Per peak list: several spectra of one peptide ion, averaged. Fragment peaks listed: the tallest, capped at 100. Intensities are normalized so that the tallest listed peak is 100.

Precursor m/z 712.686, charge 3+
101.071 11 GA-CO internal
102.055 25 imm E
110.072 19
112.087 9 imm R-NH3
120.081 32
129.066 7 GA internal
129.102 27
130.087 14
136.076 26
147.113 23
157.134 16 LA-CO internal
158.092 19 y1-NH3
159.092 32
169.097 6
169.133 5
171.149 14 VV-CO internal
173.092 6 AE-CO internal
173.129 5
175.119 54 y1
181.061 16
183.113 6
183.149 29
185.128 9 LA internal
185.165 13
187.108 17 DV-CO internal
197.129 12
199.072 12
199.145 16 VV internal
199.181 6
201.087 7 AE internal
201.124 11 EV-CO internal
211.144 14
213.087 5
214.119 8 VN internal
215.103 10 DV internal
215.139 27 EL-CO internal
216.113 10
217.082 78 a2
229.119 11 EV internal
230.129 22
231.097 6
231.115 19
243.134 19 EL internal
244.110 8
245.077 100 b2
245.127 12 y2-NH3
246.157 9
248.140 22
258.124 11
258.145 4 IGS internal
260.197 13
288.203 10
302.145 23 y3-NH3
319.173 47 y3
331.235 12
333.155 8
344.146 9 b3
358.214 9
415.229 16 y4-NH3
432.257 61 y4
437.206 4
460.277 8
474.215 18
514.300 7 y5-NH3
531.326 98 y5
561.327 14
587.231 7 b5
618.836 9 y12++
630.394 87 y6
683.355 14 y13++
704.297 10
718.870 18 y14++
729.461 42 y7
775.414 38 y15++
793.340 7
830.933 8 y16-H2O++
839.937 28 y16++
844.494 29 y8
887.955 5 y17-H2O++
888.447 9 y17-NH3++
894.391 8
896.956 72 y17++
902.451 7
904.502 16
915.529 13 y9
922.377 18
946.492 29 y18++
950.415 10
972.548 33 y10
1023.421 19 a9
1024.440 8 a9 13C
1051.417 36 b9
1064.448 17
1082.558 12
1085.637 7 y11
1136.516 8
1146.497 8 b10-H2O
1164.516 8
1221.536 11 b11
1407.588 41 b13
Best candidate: DEVNELAEELGADVVVIGSR plus a sodium ion in place of a proton (+21.982 Da), site not determined, probability 99%

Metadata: Taxonomy: Escherichia coli. Fragmentation technique: HCD.